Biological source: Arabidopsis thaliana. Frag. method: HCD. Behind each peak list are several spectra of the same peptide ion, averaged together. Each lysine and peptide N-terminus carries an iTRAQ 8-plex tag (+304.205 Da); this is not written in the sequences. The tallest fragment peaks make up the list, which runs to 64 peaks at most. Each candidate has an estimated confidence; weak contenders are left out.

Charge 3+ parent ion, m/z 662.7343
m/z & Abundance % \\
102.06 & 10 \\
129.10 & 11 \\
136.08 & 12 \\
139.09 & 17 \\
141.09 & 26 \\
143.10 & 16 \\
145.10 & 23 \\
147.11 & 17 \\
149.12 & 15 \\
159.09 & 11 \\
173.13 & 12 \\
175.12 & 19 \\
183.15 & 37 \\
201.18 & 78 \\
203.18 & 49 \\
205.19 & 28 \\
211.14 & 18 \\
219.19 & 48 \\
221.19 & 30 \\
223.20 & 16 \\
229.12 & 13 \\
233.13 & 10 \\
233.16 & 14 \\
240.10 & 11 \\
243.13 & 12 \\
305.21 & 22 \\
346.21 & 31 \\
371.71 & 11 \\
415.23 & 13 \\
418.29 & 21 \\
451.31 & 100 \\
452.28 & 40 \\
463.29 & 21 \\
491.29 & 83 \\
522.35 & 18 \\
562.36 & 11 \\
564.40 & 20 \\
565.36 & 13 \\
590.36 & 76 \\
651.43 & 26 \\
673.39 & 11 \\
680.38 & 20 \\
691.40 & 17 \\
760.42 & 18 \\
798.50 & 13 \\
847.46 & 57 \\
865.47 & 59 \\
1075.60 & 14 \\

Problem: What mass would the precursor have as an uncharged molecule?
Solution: It is 1985.181 Da, since (m/z − 1.00728) × 3 gives that value.

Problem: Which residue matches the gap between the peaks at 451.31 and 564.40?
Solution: The two peaks differ by 113.09; this matches leucine or isoleucine (L/I), residue mass 113.08.

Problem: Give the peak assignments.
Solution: 159.09: immonium W, 183.15: internal PI-CO, 211.14: internal PI, 305.21: cleaved tag, 451.31: y1+, 463.29: a1+, 491.29: b1+, 564.40: y2+, 590.36: b2+, 651.43: y3+, 673.39: b3-H2O+, 691.40: b3+, 760.42: b4-H2O+, 798.50: y4+, 847.46: b5-H2O+, 865.47: b5+, 1075.60: b7+

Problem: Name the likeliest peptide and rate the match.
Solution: WVTSSPIIFSLK
Confidence in the match: 99%

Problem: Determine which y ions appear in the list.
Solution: y1, y2, y3 and y4.

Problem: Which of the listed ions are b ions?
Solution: b1, b2, b3, b5 and b7.

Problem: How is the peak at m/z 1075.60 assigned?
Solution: The peak at m/z 1075.60 is assigned to b7+, which represents the first 7 residues (WVTSSPI), charge 1+.